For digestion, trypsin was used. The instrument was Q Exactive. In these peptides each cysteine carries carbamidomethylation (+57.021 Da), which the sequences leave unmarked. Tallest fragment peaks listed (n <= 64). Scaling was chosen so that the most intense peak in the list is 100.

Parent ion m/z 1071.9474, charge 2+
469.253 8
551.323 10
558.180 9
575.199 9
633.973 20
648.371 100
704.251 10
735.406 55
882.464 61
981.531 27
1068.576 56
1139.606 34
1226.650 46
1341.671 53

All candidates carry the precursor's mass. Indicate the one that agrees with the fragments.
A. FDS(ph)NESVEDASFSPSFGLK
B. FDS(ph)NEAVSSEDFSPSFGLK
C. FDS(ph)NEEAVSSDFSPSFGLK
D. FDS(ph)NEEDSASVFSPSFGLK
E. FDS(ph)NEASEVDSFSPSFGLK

Choice D (FDS(ph)NEEDSASVFSPSFGLK). Count of matched b and y ions: 4 for A, 4 for B, 5 for C, 9 for D and 4 for E.

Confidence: confident, 99%
Ion assignments: [(648.371, "y6"), (882.464, "y8"), (1068.576, "y10"), (735.406, "y7"), (1341.671, "y13"), (1226.650, "y12"), (1139.606, "y11"), (981.531, "y9"), (551.323, "y5"), (704.251, "b6-H3PO4"), (575.199, "b5-H3PO4")]